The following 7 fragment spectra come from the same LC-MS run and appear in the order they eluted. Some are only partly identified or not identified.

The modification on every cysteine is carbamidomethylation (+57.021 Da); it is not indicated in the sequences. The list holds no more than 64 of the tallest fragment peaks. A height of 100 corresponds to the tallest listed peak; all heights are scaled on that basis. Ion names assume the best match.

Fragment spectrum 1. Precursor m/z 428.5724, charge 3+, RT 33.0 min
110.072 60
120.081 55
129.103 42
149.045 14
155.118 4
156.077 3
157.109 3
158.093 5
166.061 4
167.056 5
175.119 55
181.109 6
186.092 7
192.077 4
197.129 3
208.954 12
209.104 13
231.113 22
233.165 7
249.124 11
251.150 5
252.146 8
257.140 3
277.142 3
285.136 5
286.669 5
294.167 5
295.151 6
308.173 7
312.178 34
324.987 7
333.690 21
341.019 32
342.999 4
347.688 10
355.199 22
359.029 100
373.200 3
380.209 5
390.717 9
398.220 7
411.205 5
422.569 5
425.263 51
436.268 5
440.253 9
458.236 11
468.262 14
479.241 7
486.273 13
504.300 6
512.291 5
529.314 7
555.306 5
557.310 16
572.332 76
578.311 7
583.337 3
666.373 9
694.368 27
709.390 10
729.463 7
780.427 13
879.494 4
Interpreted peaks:
175.12: y1
312.18: y2
425.26: y3
572.33: y4
286.67: y4 2+
709.39: y5
355.20: y5 2+
780.43: y6
390.72: y6 2+
879.49: y7
440.25: y7 2+
504.30: y8 2+
157.11: y1-H2O
158.09: y1-NH3
294.17: y2-H2O
295.15: y2-NH3
486.27: b4-H2O
557.31: b5-H2O
694.37: b6-H2O
347.69: b6-H2O 2+
249.12: a2
422.57: p-H2O 3+
181.11: internal AH-CO
209.10: internal AH
251.15: internal IH
257.14: internal HF-CO
285.14: internal HF
308.17: internal VAH
398.22: internal HFI
436.27: internal KVAH
110.07: Imm-H
120.08: Imm-F
Potential peptides: {"FQ[Deamidated]KVAHFIHR": 0.95}
Theoretical neutral mass: 1282.6935 Da | Error: +1.5 ppm | Matched intensity: 59% | Bond coverage: 8 of 9 | Source protein: Serine hydroxymethyltransferase, cytosolic (SHMT1, P34896) | Precursor neutral mass: 1282.695 Da | Order not shown by the fragments: F1-Q2

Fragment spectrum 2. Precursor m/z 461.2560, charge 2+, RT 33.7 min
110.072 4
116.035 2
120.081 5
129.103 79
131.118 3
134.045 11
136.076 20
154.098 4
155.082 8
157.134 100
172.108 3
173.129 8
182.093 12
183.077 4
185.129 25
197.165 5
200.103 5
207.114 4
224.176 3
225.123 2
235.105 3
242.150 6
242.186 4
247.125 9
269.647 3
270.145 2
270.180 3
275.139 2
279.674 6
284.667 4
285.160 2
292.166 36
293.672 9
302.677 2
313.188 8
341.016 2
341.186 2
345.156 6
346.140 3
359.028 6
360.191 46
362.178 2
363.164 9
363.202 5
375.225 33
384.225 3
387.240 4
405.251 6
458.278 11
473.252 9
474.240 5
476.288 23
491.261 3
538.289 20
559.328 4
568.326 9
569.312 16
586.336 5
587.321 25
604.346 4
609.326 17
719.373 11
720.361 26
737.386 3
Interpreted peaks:
134.05: y1
375.23: y3
538.29: y4
269.65: y4 2+
609.33: y5
737.39: y6
185.13: b2
313.19: b3
384.23: b4
116.04: y1-H2O
719.37: y6-H2O
720.36: y6-NH3
360.19: y6-H2O 2+
157.13: a2
172.11: internal QA-CO
200.10: internal QA
242.15: internal LQ
242.19: internal KL
292.17: internal YK
363.20: internal AYK
405.25: internal YKL
476.29: internal AYKL
491.26: internal QAYK
136.08: Imm-Y
Potential peptides: {"ALQAYKLD": 0.99}
Theoretical neutral mass: 920.4967 Da | Error: +0.8 ppm | Matched intensity: 58% | Bond coverage: 5 of 7 | Source protein: Serine hydroxymethyltransferase, cytosolic (SHMT1, P34896) | Precursor neutral mass: 920.497 Da | Order not shown by the fragments: A1-L2, K6-L7

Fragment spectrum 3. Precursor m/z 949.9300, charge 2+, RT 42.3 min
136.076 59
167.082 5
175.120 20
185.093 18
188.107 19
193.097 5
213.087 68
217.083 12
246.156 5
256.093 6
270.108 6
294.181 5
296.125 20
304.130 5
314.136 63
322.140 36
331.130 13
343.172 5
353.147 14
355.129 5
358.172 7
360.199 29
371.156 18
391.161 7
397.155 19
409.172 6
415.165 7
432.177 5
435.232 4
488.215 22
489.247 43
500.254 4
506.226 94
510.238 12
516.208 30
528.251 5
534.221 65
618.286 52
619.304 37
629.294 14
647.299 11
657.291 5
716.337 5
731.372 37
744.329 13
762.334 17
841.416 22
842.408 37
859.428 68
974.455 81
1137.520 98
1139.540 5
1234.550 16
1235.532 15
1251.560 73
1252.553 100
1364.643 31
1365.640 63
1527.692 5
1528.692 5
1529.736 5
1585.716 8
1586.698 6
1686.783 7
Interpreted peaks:
175.12: y1
246.16: y2
360.20: y3
489.25: y4
618.29: y5
731.37: y6
859.43: y7
974.46: y8
1137.52: y9
1252.55: y10
1365.64: y11
1528.69: y12
1585.72: y13
1686.78: y14
213.09: b2
314.14: b3
371.16: b4
534.22: b5
647.30: b6
762.33: b7
343.17: y3-NH3
841.42: y7-H2O
842.41: y7-NH3
1234.55: y10-H2O
1235.53: y10-NH3
296.13: b3-H2O
353.15: b4-H2O
516.21: b5-H2O
629.29: b6-H2O
744.33: b7-H2O
185.09: a2
506.23: a5
217.08: internal DT
304.13: internal TGY-H2O
322.14: internal TGY
136.08: Imm-Y
Potential peptides: {"PDTGYIN[Deamidated]YDQLEENAR": 0.90}
Theoretical neutral mass: 1897.8330 Da | Error: +6.6 ppm | Matched intensity: 79% | Bond coverage: 14 of 15 | Source protein: Serine hydroxymethyltransferase, cytosolic (SHMT1, P34896) | Precursor neutral mass: 1897.845 Da | Order not shown by the fragments: P1-D2

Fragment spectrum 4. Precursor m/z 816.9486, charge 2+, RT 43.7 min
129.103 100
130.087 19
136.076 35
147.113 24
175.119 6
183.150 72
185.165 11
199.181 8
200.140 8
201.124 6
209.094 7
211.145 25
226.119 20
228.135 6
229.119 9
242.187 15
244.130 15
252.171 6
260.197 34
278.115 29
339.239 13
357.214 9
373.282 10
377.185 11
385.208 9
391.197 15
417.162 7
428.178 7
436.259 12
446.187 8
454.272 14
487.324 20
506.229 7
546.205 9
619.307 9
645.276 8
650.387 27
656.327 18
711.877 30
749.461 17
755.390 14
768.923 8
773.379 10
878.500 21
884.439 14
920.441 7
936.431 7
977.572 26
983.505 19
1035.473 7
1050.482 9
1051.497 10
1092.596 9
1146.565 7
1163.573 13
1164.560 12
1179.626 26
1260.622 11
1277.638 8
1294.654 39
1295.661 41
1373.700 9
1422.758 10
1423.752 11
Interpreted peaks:
147.11: y1
260.20: y2
373.28: y3
487.32: y4
650.39: y5
749.46: y6
878.50: y7
977.57: y8
1092.60: y9
1179.63: y10
1294.65: y11
1422.76: y12
711.88: y12 2+
211.15: b2
339.24: b3
454.27: b4
656.33: b6
755.39: b7
884.44: b8
983.51: b9
1146.57: b10
1260.62: b11
1373.70: b12
129.10: y1-H2O
130.09: y1-NH3
242.19: y2-H2O
1277.64: y11-NH3
436.26: b4-H2O
183.15: a2
200.14: internal NI-CO
201.12: internal VE-CO
228.14: internal NI
229.12: internal VE
244.13: internal KD
278.12: internal YN
357.21: internal LKD
377.19: internal VYN
391.20: internal YNI
417.16: internal DSDV
446.19: internal KDSD
506.23: internal EVYN
136.08: Imm-Y
1295.66: y11 M+1
1423.75: y12 M+1
Potential peptides: {"PLKDSDVEVYNIIK": 0.99}
Theoretical neutral mass: 1631.8770 Da | Error: +3.4 ppm | Matched intensity: 83% | Bond coverage: 12 of 13 | Source protein: Serine hydroxymethyltransferase, cytosolic (SHMT1, P34896) | Precursor neutral mass: 1631.883 Da | Order not shown by the fragments: P1-L2

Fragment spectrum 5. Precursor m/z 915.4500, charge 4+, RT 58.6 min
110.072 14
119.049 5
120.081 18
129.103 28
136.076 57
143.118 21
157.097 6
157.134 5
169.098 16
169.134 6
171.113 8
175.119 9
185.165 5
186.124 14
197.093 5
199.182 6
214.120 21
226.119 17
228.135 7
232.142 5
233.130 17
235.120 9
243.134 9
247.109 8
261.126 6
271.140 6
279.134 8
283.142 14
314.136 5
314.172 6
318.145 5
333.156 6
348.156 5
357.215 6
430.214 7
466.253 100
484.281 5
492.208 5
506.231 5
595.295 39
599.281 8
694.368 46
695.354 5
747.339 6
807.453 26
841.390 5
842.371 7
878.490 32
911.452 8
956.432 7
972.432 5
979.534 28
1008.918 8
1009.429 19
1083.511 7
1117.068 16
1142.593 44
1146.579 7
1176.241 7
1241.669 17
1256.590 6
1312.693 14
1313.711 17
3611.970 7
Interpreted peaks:
175.12: y1
232.14: y2
466.25: y4
595.30: y5
694.37: y6
807.45: y7
878.49: y8
979.53: y9
1142.59: y10
1241.67: y11
1312.69: y12
1117.07: y21 2+
357.22: b3
129.10: internal GV-CO
143.12: internal AV-CO
157.10: internal GV
169.10: internal PA
171.11: internal AV
226.12: internal PQ
228.14: internal VQ
233.13: internal PY-CO
235.12: internal PH
261.13: internal PY
283.14: internal PAN
314.17: internal VN[Deamidated]V
333.16: internal ANF
348.16: internal PYS
492.21: internal PYSGS
110.07: Imm-H
120.08: Imm-F
136.08: Imm-Y
Potential peptides: {"KLDPQCWGVN[Deamidated]VQPYSGSPANFAVYTALVEPHGR": 0.40, "KLDPQCWGVNVQ[Deamidated]PYSGSPANFAVYTALVEPHGR": 0.25, "KLDPQ[Deamidated]CWGVNVQPYSGSPANFAVYTALVEPHGR": 0.15}
Source protein: Serine hydroxymethyltransferase, cytosolic (SHMT1, P34896) | Precursor neutral mass: 3657.771 Da

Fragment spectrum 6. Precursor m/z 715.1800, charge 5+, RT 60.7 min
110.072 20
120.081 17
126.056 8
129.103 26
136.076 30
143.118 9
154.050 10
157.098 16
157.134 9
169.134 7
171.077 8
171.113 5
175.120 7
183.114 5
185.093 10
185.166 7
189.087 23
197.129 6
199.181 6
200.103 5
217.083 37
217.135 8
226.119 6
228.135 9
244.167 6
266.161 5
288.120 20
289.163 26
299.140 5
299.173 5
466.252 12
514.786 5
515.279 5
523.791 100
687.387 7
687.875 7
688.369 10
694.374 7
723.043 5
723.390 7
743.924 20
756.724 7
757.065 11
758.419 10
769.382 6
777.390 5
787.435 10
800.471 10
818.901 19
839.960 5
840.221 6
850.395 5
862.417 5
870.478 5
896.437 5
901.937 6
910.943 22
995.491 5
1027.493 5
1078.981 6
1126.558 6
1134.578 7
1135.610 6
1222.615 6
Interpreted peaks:
175.12: y1
289.16: y3
777.39: y8
523.79: y10 2+
687.39: y13 2+
743.92: y14 2+
800.47: y15 2+
723.04: y21 3+
1134.58: y22 2+
756.72: y22 3+
217.08: b2
288.12: b3
514.79: y10-H2O 2+
515.28: y10-NH3 2+
694.37: b13-H2O 2+
723.39: b14-NH3 2+
189.09: a2
143.12: internal LG-CO
171.11: internal LG
110.07: Imm-H
136.08: Imm-Y
757.07: y22 3+ M+1
Potential peptides: {"SEALTELGYKIVTGGSDNHLILVDLRSKGTDGGR": 0.90}
Theoretical neutral mass: 3570.8642 Da | Error: -0.2 ppm | Matched intensity: 51% | Bond coverage: 11 of 33 | Source protein: Serine hydroxymethyltransferase, cytosolic (SHMT1, P34896) | Precursor neutral mass: 3570.864 Da | Order not shown by the fragments: S1-E2, L4-V12, G14-H19, L22-D24, L25-R26, S27-D31

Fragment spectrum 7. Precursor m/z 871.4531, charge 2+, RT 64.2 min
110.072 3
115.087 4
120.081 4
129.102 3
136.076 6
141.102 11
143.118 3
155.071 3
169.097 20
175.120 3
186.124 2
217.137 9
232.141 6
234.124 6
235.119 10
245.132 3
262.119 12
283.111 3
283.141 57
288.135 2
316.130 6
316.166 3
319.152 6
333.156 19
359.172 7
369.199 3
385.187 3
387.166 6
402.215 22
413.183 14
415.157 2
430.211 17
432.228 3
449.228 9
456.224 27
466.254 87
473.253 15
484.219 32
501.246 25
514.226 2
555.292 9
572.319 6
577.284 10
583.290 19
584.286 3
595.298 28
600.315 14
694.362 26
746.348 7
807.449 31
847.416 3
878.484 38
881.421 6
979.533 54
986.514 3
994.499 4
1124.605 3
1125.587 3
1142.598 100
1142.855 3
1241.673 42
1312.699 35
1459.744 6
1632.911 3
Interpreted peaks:
175.12: y1
232.14: y2
369.20: y3
466.25: y4
595.30: y5
694.36: y6
807.45: y7
878.48: y8
979.53: y9
1142.60: y10
1241.67: y11
1312.70: y12
169.10: b2
283.14: b3
430.21: b4
501.25: b5
600.32: b6
449.23: y4-NH3
577.28: y5-H2O
413.18: b4-NH3
484.22: b5-NH3
583.29: b6-NH3
746.35: b7-NH3
141.10: a2
402.22: a4
473.25: a5
572.32: a6
234.12: internal NF-CO
235.12: internal PH
262.12: internal NF
333.16: internal ANF
432.23: internal NFAV
110.07: Imm-H
120.08: Imm-F
136.08: Imm-Y
Potential peptides: {"PANFAVYTALVEPHGR": 0.99}
Theoretical neutral mass: 1740.8948 Da | Error: -1.8 ppm | Matched intensity: 85% | Bond coverage: 14 of 15 | Source protein: Serine hydroxymethyltransferase, cytosolic (SHMT1, P34896) | Precursor neutral mass: 1740.892 Da | Order not shown by the fragments: P1-A2

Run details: Sampled organism(s): Homo sapiens. Fragmentation technique: HCD.